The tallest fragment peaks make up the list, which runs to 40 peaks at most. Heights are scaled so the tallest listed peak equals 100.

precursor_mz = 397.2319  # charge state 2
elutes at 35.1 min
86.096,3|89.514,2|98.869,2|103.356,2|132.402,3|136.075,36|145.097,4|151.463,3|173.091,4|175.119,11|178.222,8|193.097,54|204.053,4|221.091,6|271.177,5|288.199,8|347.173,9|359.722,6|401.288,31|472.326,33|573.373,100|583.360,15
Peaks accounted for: y1 +R at 175.119, y2 +L at 288.199, y3 +L at 401.288, y4 +A at 472.326, y5 +T at 573.373, b2 +GY at 221.091, y2-NH3 at 271.177, y6-H2O^2+ at 359.722, a2 at 193.097, internal TA-CO at 145.097, internal TA at 173.091, immonium L/I at 86.096, immonium Y at 136.075
Proposed sequence: GYTALLR
Confidence in the match: secure, 99%
Could also be: none found
Precursor mass error: -0.2 ppm | Matched intensity: 87% | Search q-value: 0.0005 | Protein match: non-specific serine/threonine protein kinase (dop, Q9VUQ9) | Organism: Drosophila melanogaster | Measured neutral mass: 792.449 Da | Residues whose order the peaks leave open: G1-Y2

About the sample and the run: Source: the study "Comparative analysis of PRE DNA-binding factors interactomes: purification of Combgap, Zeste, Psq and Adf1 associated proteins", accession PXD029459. In terms of species, the sample is from Drosophila melanogaster. Sample conditions: strain: S2 cells; material: nuclear extract; extract: immunoprecipitation eluate. Digested with trypsin. MS used: Orbitrap Fusion Lumos.